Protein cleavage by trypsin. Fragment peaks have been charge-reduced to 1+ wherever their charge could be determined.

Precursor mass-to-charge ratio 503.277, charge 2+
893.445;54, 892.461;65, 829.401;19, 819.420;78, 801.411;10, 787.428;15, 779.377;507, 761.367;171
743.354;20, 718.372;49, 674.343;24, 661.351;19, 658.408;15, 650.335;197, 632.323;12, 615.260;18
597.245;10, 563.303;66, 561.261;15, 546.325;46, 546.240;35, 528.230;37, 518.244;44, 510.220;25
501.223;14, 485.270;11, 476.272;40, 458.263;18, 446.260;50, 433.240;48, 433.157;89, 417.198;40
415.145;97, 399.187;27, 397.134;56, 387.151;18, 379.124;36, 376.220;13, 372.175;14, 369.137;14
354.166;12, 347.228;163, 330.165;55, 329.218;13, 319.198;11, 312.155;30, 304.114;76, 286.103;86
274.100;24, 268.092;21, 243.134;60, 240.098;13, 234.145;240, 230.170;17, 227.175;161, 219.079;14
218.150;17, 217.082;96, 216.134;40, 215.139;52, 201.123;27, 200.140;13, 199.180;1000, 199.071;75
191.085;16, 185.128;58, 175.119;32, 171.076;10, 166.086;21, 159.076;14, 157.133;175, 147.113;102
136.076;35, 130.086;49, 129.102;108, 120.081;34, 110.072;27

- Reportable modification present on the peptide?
  None.

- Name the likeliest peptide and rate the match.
  * LIESSELSK - 0.99

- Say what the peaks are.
  129.102 is y1-H2O; 130.086 is y1-NH3; 147.113 is y1; 199.071 is internal ES-H2O; 199.180 is a2; 201.123 is internal LS; 215.139 is internal IE-CO; 216.134 is y2-H2O; 217.082 is internal ES; 227.175 is b2; 234.145 is y2; 243.134 is internal IE; 286.103 is internal ESS-H2O; 304.114 is internal ESS; 312.155 is internal IES-H2O; 329.218 is y3-H2O; 330.165 is internal IES; 347.228 is y3; 417.198 is internal IESS; 433.157 is internal ESSE; 458.263 is y4-H2O; 476.272 is y4; 563.303 is y5; 632.323 is y6-H2O; 650.335 is y6; 761.367 is y7-H2O; 779.377 is y7; 892.461 is y8